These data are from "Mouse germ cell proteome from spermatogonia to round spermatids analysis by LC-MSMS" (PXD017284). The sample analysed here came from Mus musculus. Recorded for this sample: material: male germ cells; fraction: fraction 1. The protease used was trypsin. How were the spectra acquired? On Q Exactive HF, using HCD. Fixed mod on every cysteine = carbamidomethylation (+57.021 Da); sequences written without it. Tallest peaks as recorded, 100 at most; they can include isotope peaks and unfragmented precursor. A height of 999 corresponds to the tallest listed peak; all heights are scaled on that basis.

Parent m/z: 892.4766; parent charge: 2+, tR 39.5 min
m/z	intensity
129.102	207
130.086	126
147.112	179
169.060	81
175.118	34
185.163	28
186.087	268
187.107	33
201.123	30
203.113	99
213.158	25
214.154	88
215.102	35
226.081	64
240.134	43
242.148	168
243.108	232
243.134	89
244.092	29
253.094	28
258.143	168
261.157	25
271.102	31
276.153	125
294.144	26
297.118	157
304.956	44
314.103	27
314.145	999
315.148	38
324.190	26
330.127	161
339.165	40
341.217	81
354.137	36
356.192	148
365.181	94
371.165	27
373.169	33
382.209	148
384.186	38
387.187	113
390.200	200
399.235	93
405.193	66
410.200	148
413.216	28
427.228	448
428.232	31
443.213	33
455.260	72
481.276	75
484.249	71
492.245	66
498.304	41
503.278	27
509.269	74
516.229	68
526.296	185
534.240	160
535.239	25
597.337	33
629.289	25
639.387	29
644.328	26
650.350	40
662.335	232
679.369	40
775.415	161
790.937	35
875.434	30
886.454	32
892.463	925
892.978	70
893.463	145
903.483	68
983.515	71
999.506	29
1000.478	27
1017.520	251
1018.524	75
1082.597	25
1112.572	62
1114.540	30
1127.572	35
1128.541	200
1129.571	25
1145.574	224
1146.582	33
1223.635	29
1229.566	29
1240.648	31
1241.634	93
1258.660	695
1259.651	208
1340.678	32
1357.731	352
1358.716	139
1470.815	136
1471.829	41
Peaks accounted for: 147.112 is y1 +K, 276.153 is y2 +E, 405.193 is y3 +E, 534.240 is y4 +E, 662.335 is y5 +K, 775.415 is y6 +L, 903.483 is y7 +Q, 1017.520 is y8 +N, 509.269 is y8++, 1145.574 is y9 +Q, 1258.660 is y10 +L, 1357.731 is y11 +V, 679.369 is y11++, 1470.815 is y12 +L, 186.087 is b2 +AN, 314.145 is b3 +Q, 427.228 is b4 +L, 526.296 is b5 +V, 639.387 is b6 +L, 129.102 is y1-H2O, 130.086 is y1-NH3, 258.143 is y2-H2O, 387.187 is y3-H2O, 516.229 is y4-H2O, 644.328 is y5-H2O, 886.454 is y7-NH3, 999.506 is y8-H2O, 1127.572 is y9-H2O, 1128.541 is y9-NH3, 1240.648 is y10-H2O, 1241.634 is y10-NH3, 790.937 is y13-H2O++, 169.060 is b2-NH3, 297.118 is b3-NH3, 410.200 is b4-NH3, 399.235 is a4, 498.304 is a5, 185.163 is internal-LV-CO, 213.158 is internal-LV, 214.154 is internal-QL-CO, 242.148 is internal-QL, 243.108 is internal-NQ, 341.217 is internal-QLV, 356.192 is internal-NQL, 371.165 is internal-QNQ, 455.260 is internal-NQLV, 484.249 is internal-LQNQ, 315.148 is b3 isotope, 428.232 is b4 isotope, 535.239 is y4 isotope, 1018.524 is y8 isotope, 1146.582 is y9 isotope, 1471.829 is y12 isotope
Candidate: ANQLVLQNQLKEEEK (high)
Calculated monoisotopic mass: 1782.9476 Da
Precursor mass error: -5.0 ppm
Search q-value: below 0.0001
Protein match: BRCA1-associated protein (Brap, Q99MP8)
Neutral mass: 1782.939 Da
Order not fixed by the main ion series: A1-N2